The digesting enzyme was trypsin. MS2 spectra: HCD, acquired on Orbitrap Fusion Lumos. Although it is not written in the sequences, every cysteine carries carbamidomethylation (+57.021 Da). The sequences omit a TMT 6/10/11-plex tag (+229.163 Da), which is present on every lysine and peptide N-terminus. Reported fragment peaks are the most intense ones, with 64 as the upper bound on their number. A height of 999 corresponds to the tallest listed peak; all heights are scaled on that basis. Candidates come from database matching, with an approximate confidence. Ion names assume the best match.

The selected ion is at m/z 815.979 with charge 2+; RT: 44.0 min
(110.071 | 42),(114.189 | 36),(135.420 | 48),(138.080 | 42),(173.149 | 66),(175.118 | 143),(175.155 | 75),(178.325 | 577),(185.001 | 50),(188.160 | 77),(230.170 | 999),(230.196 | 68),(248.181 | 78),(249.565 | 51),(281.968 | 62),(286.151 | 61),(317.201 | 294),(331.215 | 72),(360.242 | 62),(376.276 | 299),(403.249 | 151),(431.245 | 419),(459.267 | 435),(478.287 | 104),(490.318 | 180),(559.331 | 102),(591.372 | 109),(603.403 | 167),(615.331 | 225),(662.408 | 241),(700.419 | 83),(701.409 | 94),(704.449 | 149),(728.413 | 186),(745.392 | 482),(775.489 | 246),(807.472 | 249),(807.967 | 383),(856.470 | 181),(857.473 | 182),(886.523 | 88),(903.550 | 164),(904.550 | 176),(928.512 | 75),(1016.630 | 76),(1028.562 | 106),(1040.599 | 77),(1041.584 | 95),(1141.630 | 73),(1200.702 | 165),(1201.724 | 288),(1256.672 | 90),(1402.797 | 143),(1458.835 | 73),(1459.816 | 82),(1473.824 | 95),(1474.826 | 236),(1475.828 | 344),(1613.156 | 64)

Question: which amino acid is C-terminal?
Lysine (K).

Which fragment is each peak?
376.276 -> y1 +K; 490.318 -> y2 +N; 603.403 -> y3 +L; 704.449 -> y4 +T; 775.489 -> y5 +A; 903.550 -> y6 +Q; 1016.630 -> y7 +I; 1200.702 -> y9 +PS; 317.201 -> b1 +S; 431.245 -> b2 +N; 615.331 -> b4 +PS; 728.413 -> b5 +I; 856.470 -> b6 +Q; 1028.562 -> b8 +AT; 1141.630 -> b9 +L; 886.523 -> y6-NH3; 403.249 -> a2; 700.419 -> a5; 807.472 -> parent-NH3++; 230.170 -> cleaved tag; 807.967 -> parent-NH3++ isotope; 857.473 -> b6 isotope; 904.550 -> y6 isotope

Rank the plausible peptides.
SNPSIQATLNK, probability 0.99

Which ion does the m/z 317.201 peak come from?
Ion: b1. m/z: 317.201. Corresponds to the first residue (S), charge 1+.

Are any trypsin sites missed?
There are none.

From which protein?
CREB-regulated transcription coactivator 3 (CRTC3, Q6UUV7), residues 329 to 339.